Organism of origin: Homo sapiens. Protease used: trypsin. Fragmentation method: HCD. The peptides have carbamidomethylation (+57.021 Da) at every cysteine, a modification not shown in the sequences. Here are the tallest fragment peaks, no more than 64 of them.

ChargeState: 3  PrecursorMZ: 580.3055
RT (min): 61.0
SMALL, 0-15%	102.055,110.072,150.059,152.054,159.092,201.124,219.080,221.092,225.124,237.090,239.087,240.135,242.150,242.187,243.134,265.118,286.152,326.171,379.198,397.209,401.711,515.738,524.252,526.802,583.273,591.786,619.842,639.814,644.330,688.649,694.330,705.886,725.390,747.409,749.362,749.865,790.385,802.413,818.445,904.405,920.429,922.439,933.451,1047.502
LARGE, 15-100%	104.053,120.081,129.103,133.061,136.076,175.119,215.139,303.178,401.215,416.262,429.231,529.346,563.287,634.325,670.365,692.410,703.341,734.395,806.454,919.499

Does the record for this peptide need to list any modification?
None to report.

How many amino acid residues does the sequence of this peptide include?
14 amino acid residues.

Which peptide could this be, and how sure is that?
KIKEGMDMNYIIQR
Confidence: 99%
Could also be: nothing close

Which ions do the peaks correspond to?
  175.119 y1 +R
  303.178 y2 +Q
  416.262 y3 +I
  529.346 y4 +I
  692.410 y5 +Y
  806.454 y6 +N
  749.362 y12^2+
  242.187 b2 +KI
  802.413 b7
  401.711 b7^2+
  933.451 b8 +M
  1047.502 b9 +N
  524.252 b9^2+
  286.152 y2-NH3
  583.273 y9-H2O^2+
  670.365 b6-NH3
  515.738 b9-NH3^2+
  242.150 int. IQ
  102.055 imm E
  104.053 imm M
  136.076 imm Y
  749.865 y12^2+ isotope

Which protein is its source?
SAP30-binding protein (SAP30BP, Q9UHR5), residues 142 to 155.

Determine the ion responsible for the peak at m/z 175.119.
m/z 175.119 is identified as y1, representing the last residue (R), charge 1+.

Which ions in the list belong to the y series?
y1, y2, y3, y4, y5, y6 and y12.

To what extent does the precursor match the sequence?
From the calculated m/z, 580.3041, an error of +2.3 ppm follows.